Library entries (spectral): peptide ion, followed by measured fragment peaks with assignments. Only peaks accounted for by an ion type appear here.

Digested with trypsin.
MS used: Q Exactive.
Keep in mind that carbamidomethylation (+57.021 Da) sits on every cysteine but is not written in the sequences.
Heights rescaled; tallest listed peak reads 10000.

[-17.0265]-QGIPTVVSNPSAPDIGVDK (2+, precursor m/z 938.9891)
{129.102, 1289} [y1-H2O]
{130.087, 262} [y1-NH3]
{147.113, 982} [y1]
{171.113, 1515} [int(GI)]
{173.129, 181} [int(TV-CO)]
{181.097, 5669} [int(PT-H2O)]
{199.108, 2432} [int(PT)]
{201.124, 184} [int(TV)]
{213.087, 283} [int(PD)]
{254.150, 638} [a3]
{262.140, 1251} [y2]
{270.182, 913} [int(IGV)]
{280.166, 2435} [int(PTV-H2O)]
{284.124, 291} [int(APD)]
{298.176, 2410} [int(PTV)]
{326.171, 229} [int(PDI)]
{351.203, 216} [a4]
{379.197, 723} [b4]
{383.193, 253} [int(PDIG)]
{385.208, 265} [int(DIGV)]
{397.210, 189} [int(APDI)]
{397.245, 1694} [int(PTVV)]
{418.230, 2791} [y4]
{452.250, 286} [a5]
{462.235, 10000} [b5-H2O]
{468.209, 574} [int(PSAPD)]
{480.246, 2147} [b5]
{482.261, 549} [int(PDIGV)]
{531.315, 2676} [y5]
{551.319, 605} [a6]
{561.304, 7754} [b6-H2O]
{579.315, 1311} [b6]
{581.292, 279} [int(PSAPDI)]
{597.287, 1217} [int(PDIGVD)]
{598.320, 615} [int(PTVVSN)]
{678.383, 1454} [b7]
{725.384, 315} [y7-H2O]
{743.394, 6782} [y7]
{814.430, 992} [y8]
{901.462, 641} [y9]
{980.504, 309} [y10-H2O]
{998.516, 7002} [y10]
{1112.560, 1177} [y11]
{1199.592, 3784} [y12]
{1298.662, 2402} [y13]
{1397.727, 714} [y14]
Probability: 99%

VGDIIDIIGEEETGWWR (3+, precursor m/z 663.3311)
{159.092, 4981} [imm. W]
{175.119, 5505} [y1]
{272.124, 3759} [b3]
{286.140, 3083} [int(GDI)]
{357.213, 3383} [a4]
{361.198, 5186} [y2]
{385.209, 3290} [b4]
{547.277, 2912} [y3]
{604.299, 9058} [y4]
{613.321, 3083} [b6]
{705.346, 9468} [y5]
{1149.492, 10000} [y9]
Probability: 99%

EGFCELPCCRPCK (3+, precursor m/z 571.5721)
{120.081, 10000} [imm. F]
{129.102, 1199} [y1-H2O]
{130.086, 916} [y1-NH3]
{133.043, 2583} [imm. C(cam)]
{147.113, 749} [y1]
{159.077, 593} [a2]
{169.061, 767} [b2-H2O]
{187.071, 1646} [b2]
{316.129, 562} [b3-H2O]
{385.151, 351} [int(CEL-H2O)]
{403.165, 953} [int(CEL)]
{404.196, 784} [y3]
{437.149, 217} [int(FCE)]
{489.209, 652} [y7++]
{574.223, 274} [int(PCCR)]
{720.327, 598} [y5]
{880.359, 1421} [y6]
{960.381, 216} [y7-NH3]
{977.412, 3496} [y7]
{1090.496, 348} [y8]
Probability: 99%

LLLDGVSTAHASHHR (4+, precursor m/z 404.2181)
{158.093, 366} [y1-NH3]
{175.119, 6335} [y1]
{199.181, 10000} [a2]
{227.176, 2593} [b2]
{272.124, 356} [int(DGV)]
{286.140, 1827} [int(LDG)]
{312.178, 1141} [y2]
{399.225, 340} [int(LLDG)]
{433.194, 271} [int(HASH)]
{449.237, 1293} [y3]
{536.270, 2167} [y4]
{607.306, 3497} [y5]
{744.367, 2301} [y6]
{815.403, 1389} [y7]
{916.451, 330} [y8]
{1003.478, 602} [y9]
Probability: 99%